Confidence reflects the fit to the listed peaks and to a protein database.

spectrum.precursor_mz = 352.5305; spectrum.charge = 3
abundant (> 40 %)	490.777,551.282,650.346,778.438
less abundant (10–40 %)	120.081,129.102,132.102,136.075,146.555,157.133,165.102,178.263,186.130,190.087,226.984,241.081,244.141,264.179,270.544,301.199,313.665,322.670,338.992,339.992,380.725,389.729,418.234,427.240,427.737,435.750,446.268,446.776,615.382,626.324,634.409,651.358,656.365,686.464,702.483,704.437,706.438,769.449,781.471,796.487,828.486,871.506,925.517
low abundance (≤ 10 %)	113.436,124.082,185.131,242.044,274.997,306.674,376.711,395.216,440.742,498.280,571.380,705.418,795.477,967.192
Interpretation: EEFKVKLY (prob. 99%)
Modifications: none
Elemental formula: C51H78N10O14
Monoisotopic mass: 1054.5699 Da
Matched intensity: 25%
From protein: 17S U2 SnRNP complex component HTATSF1 (HTATSF1, O43719)
Residues: 166-173
Neutral mass: 1054.570 Da
Assigned peaks:
m/z 634.409: z5
m/z 781.471: z6
m/z 551.282: c4
m/z 650.346: c5
m/z 778.438: c6
m/z 389.729: c6 2+
m/z 446.268: c7 2+
m/z 241.081: b2-H2O
m/z 120.081: immonium F
m/z 136.075: immonium Y

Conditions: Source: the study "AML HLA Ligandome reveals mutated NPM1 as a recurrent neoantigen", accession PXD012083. The biological source of the sample is Homo sapiens. Conditions of this sample: clinical group: acute myeloid leukemia; extract: HLA-bound peptides (immunoprecipitation). These are peptides measured without any protease digest. The fragmentation method was EThcD.